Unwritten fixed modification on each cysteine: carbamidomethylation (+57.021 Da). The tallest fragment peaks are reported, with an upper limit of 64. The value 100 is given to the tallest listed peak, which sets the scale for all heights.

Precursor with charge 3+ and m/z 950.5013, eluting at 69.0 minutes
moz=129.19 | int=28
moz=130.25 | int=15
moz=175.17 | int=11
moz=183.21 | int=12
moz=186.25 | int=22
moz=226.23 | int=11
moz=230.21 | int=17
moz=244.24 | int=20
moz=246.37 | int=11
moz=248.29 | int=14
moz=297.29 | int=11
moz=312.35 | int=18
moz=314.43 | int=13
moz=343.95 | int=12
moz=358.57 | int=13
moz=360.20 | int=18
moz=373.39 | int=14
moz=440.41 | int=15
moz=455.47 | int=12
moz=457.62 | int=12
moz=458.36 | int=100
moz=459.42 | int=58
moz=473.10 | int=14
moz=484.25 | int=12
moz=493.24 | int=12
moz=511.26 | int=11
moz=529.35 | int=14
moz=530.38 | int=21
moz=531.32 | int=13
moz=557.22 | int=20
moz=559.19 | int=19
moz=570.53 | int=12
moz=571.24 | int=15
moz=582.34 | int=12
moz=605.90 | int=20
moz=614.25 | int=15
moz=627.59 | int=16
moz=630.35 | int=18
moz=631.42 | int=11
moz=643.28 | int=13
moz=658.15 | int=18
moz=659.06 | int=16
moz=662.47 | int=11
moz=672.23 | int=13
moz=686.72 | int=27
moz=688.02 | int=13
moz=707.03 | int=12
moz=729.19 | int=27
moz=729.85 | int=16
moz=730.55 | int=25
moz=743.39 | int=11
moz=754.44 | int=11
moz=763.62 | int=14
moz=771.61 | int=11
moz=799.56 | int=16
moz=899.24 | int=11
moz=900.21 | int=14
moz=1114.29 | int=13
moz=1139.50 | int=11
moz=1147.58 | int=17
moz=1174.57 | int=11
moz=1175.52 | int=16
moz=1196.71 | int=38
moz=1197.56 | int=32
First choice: SRDVEVLEGKPIYVDCFGNLVPLTK picked at isotope +1
Certainty: very weak, 30%
Close rivals: nothing close
Marked peaks:
moz=129.19 | int=28 | annotation=y1-H2O
moz=130.25 | int=15 | annotation=unassigned
moz=175.17 | int=11 | annotation=unassigned
moz=183.21 | int=12 | annotation=unassigned
moz=186.25 | int=22 | annotation=unassigned
moz=226.23 | int=11 | annotation=b2-H2O
moz=230.21 | int=17 | annotation=unassigned
moz=244.24 | int=20 | annotation=b2
moz=246.37 | int=11 | annotation=unassigned
moz=248.29 | int=14 | annotation=y2
moz=297.29 | int=11 | annotation=unassigned
moz=312.35 | int=18 | annotation=unassigned
moz=314.43 | int=13 | annotation=unassigned
moz=343.95 | int=12 | annotation=b6²⁺
moz=358.57 | int=13 | annotation=unassigned
moz=360.20 | int=18 | annotation=unassigned
moz=373.39 | int=14 | annotation=unassigned
moz=440.41 | int=15 | annotation=y4-H2O or b4-H2O
moz=455.47 | int=12 | annotation=unassigned
moz=457.62 | int=12 | annotation=unassigned
moz=458.36 | int=100 | annotation=y4 or b4
moz=459.42 | int=58 | annotation=unassigned
moz=473.10 | int=14 | annotation=unassigned
moz=484.25 | int=12 | annotation=unassigned
moz=493.24 | int=12 | annotation=unassigned
moz=511.26 | int=11 | annotation=unassigned
moz=529.35 | int=14 | annotation=unassigned
moz=530.38 | int=21 | annotation=unassigned
moz=531.32 | int=13 | annotation=unassigned
moz=557.22 | int=20 | annotation=unassigned
moz=559.19 | int=19 | annotation=unassigned
moz=570.53 | int=12 | annotation=unassigned
moz=571.24 | int=15 | annotation=unassigned
moz=582.34 | int=12 | annotation=unassigned
moz=605.90 | int=20 | annotation=b11²⁺
moz=614.25 | int=15 | annotation=unassigned
moz=627.59 | int=16 | annotation=unassigned
moz=630.35 | int=18 | annotation=unassigned
moz=631.42 | int=11 | annotation=unassigned
moz=643.28 | int=13 | annotation=unassigned
moz=658.15 | int=18 | annotation=unassigned
moz=659.06 | int=16 | annotation=unassigned
moz=662.47 | int=11 | annotation=b12²⁺
moz=672.23 | int=13 | annotation=unassigned
moz=686.72 | int=27 | annotation=unassigned
moz=688.02 | int=13 | annotation=unassigned
moz=707.03 | int=12 | annotation=unassigned
moz=729.19 | int=27 | annotation=unassigned
moz=729.85 | int=16 | annotation=unassigned
moz=730.55 | int=25 | annotation=unassigned
moz=743.39 | int=11 | annotation=unassigned
moz=754.44 | int=11 | annotation=unassigned
moz=763.62 | int=14 | annotation=y13²⁺
moz=771.61 | int=11 | annotation=unassigned
moz=799.56 | int=16 | annotation=b7
moz=899.24 | int=11 | annotation=unassigned
moz=900.21 | int=14 | annotation=unassigned
moz=1114.29 | int=13 | annotation=unassigned
moz=1139.50 | int=11 | annotation=unassigned
moz=1147.58 | int=17 | annotation=unassigned
moz=1174.57 | int=11 | annotation=unassigned
moz=1175.52 | int=16 | annotation=unassigned
moz=1196.71 | int=38 | annotation=unassigned
moz=1197.56 | int=32 | annotation=unassigned

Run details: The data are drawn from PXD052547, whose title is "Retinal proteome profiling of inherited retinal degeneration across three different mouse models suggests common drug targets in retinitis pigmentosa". The sample was sourced from Mus musculus. The study profiles the retinal proteome of three inherited retinal degeneration mouse models (rd10, RhoP23H/WT and Rpe65 knockout) against age- and sex-matched wild-type mice to find shared disease pathways and drug targets in retinitis pigmentosa. Cohorts were raised at two institutions and measured in three facilities with data-dependent or data-independent acquisition. The runs here are P23H heterozygous retinas from one data-dependent acquisition cohort. Sample conditions: material: retina; genotype: RhoP23H/WT heterozygous; health: retinitis pigmentosa model (autosomal dominant). Protease: trypsin. Instrument = Orbitrap Fusion Lumos; fragmentation = HCD. Low-resolution MS/MS; allow 0.5 m/z on fragment masses.